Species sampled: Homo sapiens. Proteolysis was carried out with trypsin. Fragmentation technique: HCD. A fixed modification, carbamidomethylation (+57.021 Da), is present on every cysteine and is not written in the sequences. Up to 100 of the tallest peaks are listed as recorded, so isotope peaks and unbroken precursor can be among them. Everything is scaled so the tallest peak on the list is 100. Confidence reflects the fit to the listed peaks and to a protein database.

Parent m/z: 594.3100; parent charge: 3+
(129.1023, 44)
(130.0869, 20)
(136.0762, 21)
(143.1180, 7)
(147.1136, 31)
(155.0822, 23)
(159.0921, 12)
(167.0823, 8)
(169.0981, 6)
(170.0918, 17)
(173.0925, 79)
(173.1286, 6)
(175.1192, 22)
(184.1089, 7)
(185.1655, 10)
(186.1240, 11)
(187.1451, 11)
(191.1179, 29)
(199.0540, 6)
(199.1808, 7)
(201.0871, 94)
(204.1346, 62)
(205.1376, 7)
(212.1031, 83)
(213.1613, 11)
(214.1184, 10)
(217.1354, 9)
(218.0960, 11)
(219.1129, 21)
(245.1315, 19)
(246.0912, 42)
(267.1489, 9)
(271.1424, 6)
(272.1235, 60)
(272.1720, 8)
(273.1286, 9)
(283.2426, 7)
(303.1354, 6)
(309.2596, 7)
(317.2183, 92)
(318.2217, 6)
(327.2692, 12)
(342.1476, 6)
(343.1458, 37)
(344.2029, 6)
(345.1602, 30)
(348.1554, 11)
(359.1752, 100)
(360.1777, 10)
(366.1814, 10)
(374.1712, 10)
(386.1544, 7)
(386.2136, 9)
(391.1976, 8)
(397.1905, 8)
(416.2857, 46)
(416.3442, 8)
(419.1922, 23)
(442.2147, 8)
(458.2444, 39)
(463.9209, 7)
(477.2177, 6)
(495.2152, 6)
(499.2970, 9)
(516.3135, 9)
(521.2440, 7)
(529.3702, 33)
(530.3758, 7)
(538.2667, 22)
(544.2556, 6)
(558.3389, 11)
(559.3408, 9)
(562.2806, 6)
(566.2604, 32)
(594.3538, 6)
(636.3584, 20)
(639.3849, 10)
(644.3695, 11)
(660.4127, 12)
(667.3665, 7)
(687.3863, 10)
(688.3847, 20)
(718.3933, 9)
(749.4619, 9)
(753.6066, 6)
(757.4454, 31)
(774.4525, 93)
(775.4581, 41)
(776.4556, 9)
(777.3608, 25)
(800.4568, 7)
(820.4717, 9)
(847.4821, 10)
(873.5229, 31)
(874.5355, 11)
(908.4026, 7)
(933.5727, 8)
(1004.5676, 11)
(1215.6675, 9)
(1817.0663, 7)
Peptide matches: {"AEAFFPNMVNMLVLGK": "very high, 99%"}
Chemical formula: C82H129N19O21S2; Calculated mass: 1779.9052 Da; Mass error: +1.7 ppm; Intensity explained: 73%; Bonds covered: 13 of 15; Species: Homo sapiens; Precursor neutral mass: 1779.908 Da; Stretches of unproven order: A1-E2, P6-N7
Assigned peaks:
- 129.10: y1-H2O
- 130.09: y1-NH3
- 147.11: y1
- 173.09: a2
- 184.11: internal PN-CO
- 185.17: internal LV-CO
- 186.12: y2-H2O
- 191.12: internal AF-CO
- 201.09: b2
- 204.13: y2
- 205.14: y2 M+1
- 212.10: internal PN
- 213.16: internal LV
- 214.12: internal VN
- 217.14: internal ML-CO
- 218.10: internal NM-CO
- 219.11: internal AF
- 245.13: internal ML
- 246.09: internal NM
- 272.12: b3
- 273.13: b3 M+1
- 317.22: y3
- 318.22: y3 M+1
- 343.15: internal PNM
- 344.20: internal MLV
- 345.16: internal NMV
- 348.16: internal EAF
- 359.18: internal NML
- 360.18: internal NML M+1
- 366.18: internal AFF
- 391.20: a4
- 416.29: y4
- 419.19: b4
- 442.21: internal PNMV
- 458.24: internal VNML
- 529.37: y5
- 530.38: y5 M+1
- 538.27: a5
- 566.26: b5
- 660.41: y6
- 774.45: y7
- 775.46: y7 M+1
- 776.46: y7 M+2
- 777.36: b7
- 873.52: y8
- 908.40: b8
- 1004.57: y9
- 1215.67: y11